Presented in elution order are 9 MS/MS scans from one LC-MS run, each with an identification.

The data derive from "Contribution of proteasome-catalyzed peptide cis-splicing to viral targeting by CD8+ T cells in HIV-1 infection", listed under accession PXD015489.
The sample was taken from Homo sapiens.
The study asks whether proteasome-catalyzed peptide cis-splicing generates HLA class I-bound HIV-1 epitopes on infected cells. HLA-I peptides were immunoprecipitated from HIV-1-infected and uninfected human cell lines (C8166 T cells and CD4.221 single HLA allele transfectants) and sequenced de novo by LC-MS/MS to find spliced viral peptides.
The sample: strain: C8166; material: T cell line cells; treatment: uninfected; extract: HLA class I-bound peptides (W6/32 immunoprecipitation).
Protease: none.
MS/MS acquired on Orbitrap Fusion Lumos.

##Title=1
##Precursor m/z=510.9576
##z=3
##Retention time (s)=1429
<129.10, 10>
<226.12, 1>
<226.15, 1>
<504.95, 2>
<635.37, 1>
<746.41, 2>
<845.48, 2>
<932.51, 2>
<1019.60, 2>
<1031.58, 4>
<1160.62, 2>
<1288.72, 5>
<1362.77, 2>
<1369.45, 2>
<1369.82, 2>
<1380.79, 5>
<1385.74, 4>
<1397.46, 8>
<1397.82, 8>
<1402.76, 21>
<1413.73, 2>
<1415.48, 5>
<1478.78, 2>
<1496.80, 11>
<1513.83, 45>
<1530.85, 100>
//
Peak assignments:
m/z 746.41: y6
m/z 845.48: y7
m/z 932.51: y8
m/z 1031.58: y9
m/z 1160.62: y10
m/z 1288.72: y11
m/z 1402.76: y12
m/z 1397.82: b12
m/z 1385.74: y12-NH3
m/z 226.12: b2-NH3
m/z 1380.79: b12-NH3
m/z 1369.82: a12
m/z 504.95: prec-H2O+++
m/z 1530.85: prec
Proposed peptides:
#1 KNKEVSVKRVTQD (prob. 99%)
Monoisotopic mass: 1529.8526 Da

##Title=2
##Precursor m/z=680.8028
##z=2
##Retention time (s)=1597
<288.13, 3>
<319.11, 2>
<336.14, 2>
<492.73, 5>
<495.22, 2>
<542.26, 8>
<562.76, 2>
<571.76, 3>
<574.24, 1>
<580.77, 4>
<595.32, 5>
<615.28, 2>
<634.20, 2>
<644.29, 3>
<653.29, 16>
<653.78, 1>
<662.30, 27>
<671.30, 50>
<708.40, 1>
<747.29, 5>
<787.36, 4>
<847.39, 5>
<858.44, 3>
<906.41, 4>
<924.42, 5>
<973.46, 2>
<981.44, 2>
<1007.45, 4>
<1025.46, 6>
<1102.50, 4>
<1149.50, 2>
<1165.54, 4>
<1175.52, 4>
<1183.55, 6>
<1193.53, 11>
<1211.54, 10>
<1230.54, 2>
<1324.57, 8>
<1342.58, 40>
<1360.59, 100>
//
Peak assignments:
m/z 336.14: y2
m/z 574.24: y4
m/z 858.44: y6
m/z 973.46: y7
m/z 1102.50: y8
m/z 787.36: b6
m/z 924.42: b7
m/z 1025.46: b8
m/z 1211.54: b9
m/z 906.41: b7-H2O
m/z 1007.45: b8-H2O
m/z 1193.53: b9-H2O
m/z 1183.55: a9
m/z 1360.59: prec
Proposed peptides:
#1 EEEDRKHTWM (prob. 90%)
Monoisotopic mass: 1359.5877 Da

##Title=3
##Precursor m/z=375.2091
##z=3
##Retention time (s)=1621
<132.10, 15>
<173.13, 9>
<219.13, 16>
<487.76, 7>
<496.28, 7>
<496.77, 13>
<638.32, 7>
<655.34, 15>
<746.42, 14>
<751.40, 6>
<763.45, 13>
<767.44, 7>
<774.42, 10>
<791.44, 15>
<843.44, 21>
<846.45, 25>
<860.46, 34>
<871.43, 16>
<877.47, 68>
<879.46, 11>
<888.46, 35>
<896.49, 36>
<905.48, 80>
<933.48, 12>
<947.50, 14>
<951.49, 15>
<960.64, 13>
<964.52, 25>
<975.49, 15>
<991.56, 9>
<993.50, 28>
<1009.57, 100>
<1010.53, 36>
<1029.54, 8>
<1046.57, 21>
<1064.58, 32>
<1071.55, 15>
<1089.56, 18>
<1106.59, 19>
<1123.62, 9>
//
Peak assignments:
m/z 132.10: y1
m/z 219.13: y2
m/z 1009.57: y8
m/z 655.34: b5
m/z 905.48: b7
m/z 496.77: b8++
m/z 991.56: y8-H2O
m/z 496.28: y8-H2O++
m/z 638.32: b5-NH3
m/z 751.40: b6-NH3
m/z 888.46: b7-NH3
m/z 975.49: b8-NH3
m/z 487.76: b8-H2O++
m/z 1123.62: prec
m/z 791.44: int PMRRIH
Proposed peptides:
#1 NPMRRIHSL (prob. 85%)
Monoisotopic mass: 1122.6080 Da

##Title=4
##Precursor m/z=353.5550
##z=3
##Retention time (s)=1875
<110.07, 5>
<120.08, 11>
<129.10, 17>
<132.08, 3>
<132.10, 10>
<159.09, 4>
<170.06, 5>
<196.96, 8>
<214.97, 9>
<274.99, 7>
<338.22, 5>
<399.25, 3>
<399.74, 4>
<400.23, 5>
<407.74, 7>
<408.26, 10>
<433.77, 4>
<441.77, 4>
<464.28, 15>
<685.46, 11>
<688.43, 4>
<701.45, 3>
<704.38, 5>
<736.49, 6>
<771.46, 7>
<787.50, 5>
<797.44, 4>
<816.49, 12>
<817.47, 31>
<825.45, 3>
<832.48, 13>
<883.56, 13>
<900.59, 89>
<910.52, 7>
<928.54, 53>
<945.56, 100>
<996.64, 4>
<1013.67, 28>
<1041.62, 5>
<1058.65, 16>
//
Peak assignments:
m/z 132.10: y1
m/z 945.56: y7
m/z 400.23: b6++
m/z 464.28: b7++
m/z 399.25: y6-NH3++
m/z 928.54: y7-NH3
m/z 910.52: b7-NH3
m/z 1058.65: prec
Proposed peptides:
#1 IMRLREKL (prob. 90%)
Monoisotopic mass: 1057.6430 Da

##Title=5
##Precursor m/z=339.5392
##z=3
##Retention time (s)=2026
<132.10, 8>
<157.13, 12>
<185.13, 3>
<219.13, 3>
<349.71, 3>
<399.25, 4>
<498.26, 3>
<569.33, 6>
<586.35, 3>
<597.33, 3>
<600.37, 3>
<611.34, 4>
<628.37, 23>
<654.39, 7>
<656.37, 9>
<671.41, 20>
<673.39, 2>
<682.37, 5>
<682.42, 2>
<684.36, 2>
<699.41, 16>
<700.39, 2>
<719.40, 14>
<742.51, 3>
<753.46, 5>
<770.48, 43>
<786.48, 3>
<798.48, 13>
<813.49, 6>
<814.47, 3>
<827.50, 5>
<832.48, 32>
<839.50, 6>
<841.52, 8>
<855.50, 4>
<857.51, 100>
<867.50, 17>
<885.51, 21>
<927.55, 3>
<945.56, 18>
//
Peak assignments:
m/z 132.10: y1
m/z 219.13: y2
m/z 832.48: y7
m/z 945.56: y8
m/z 185.13: b2
m/z 628.37: b5
m/z 699.41: b6
m/z 798.48: b7
m/z 885.51: b8
m/z 814.47: y7-H2O
m/z 927.55: y8-H2O
m/z 611.34: b5-NH3
m/z 682.37: b6-NH3
m/z 867.50: b8-H2O
m/z 157.13: a2
m/z 600.37: a5
m/z 671.41: a6
m/z 770.48: a7
m/z 857.51: a8
Proposed peptides:
#1 ALMRRAVSL (prob. 99%)
Monoisotopic mass: 1015.5961 Da

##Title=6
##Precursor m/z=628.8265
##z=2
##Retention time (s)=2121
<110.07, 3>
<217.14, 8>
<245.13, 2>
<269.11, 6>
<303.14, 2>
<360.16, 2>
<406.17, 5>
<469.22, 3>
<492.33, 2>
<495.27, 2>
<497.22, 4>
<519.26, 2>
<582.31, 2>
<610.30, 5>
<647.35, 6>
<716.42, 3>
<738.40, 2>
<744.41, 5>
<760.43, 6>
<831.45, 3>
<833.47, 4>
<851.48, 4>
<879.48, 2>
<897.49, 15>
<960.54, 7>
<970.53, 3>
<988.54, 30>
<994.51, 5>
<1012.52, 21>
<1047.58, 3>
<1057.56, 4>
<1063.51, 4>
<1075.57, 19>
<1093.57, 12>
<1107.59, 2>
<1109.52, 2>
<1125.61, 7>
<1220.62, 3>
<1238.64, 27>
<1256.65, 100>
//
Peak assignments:
m/z 269.11: y2
m/z 406.17: y3
m/z 519.26: y4
m/z 647.35: y5
m/z 760.43: y6
m/z 897.49: y7
m/z 1012.52: y8
m/z 1125.61: y9
m/z 245.13: b2
m/z 360.16: b3
m/z 497.22: b4
m/z 610.30: b5
m/z 738.40: b6
m/z 851.48: b7
m/z 988.54: b8
m/z 1075.57: b9
m/z 879.48: y7-H2O
m/z 994.51: y8-H2O
m/z 1107.59: y9-H2O
m/z 833.47: b7-H2O
m/z 970.53: b8-H2O
m/z 1057.56: b9-H2O
m/z 217.14: a2
m/z 469.22: a4
m/z 582.31: a5
m/z 960.54: a8
m/z 1047.58: a9
m/z 1256.65: prec
m/z 492.33: int HLKL
m/z 110.07: imm H
Proposed peptides:
#1 MLDHLKLHSY (prob. 99%)
Monoisotopic mass: 1255.6383 Da

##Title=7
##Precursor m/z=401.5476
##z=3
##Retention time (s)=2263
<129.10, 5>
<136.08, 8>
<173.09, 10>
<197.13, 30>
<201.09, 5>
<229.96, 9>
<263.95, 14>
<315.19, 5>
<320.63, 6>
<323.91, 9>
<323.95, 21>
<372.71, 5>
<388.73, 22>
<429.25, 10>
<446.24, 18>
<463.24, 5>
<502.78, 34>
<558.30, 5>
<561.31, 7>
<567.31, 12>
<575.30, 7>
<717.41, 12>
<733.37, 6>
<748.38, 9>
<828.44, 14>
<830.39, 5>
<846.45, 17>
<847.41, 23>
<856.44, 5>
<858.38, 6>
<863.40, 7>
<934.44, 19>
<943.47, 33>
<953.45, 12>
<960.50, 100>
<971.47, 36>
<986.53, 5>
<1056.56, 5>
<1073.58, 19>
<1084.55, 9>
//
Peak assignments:
m/z 561.31: y4
m/z 717.41: y5
m/z 846.45: y6
m/z 960.50: y7
m/z 1073.58: y8
m/z 828.44: y6-H2O
m/z 943.47: y7-NH3
m/z 1056.56: y8-NH3
Proposed peptides:
#1 ELNERWRSL (prob. 99%)
Monoisotopic mass: 1201.6204 Da

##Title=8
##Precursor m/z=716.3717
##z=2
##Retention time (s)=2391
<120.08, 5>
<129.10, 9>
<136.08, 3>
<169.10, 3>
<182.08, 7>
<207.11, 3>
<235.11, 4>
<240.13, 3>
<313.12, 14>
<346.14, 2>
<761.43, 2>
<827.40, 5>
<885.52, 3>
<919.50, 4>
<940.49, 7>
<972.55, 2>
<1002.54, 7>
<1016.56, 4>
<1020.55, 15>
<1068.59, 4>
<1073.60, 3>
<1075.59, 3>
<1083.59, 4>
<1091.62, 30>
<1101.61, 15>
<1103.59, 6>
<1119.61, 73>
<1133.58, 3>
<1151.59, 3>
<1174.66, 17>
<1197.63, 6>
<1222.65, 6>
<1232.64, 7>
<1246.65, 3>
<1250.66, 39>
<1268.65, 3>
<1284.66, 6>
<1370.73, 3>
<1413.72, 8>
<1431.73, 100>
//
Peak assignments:
m/z 182.08: y1
m/z 313.12: y2
m/z 827.40: y7
m/z 940.49: y8
m/z 1068.59: y9
m/z 1197.63: y10
m/z 1284.66: y11
m/z 235.11: b2
m/z 761.43: b6
m/z 919.50: b8
m/z 1020.55: b9
m/z 1119.61: b10
m/z 1250.66: b11
m/z 346.14: b3-H2O
m/z 1002.54: b9-H2O
m/z 1101.61: b10-H2O
m/z 1232.64: b11-H2O
m/z 207.11: a2
m/z 1091.62: a10
m/z 1222.65: a11
m/z 1431.73: prec
m/z 120.08: imm F
m/z 136.08: imm Y
Proposed peptides:
#1 FSEKLRASTVMY (prob. 99%)
Monoisotopic mass: 1430.7228 Da

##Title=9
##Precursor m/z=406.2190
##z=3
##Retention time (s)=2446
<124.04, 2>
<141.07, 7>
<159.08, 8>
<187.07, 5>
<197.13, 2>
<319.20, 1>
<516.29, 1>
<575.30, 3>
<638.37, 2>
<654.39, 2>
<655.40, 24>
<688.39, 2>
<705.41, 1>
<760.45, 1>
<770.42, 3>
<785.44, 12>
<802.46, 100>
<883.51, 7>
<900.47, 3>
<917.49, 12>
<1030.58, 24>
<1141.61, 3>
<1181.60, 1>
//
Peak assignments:
m/z 705.41: y5
m/z 802.46: y6
m/z 917.49: y7
m/z 1030.58: y8
m/z 187.07: b2
m/z 575.30: y4-NH3
m/z 688.39: y5-NH3
m/z 785.44: y6-NH3
m/z 900.47: y7-NH3
m/z 1141.61: y9-H2O
m/z 159.08: a2
Proposed peptides:
#1 GEIDPLNRRF (prob. 90%)
Monoisotopic mass: 1215.6360 Da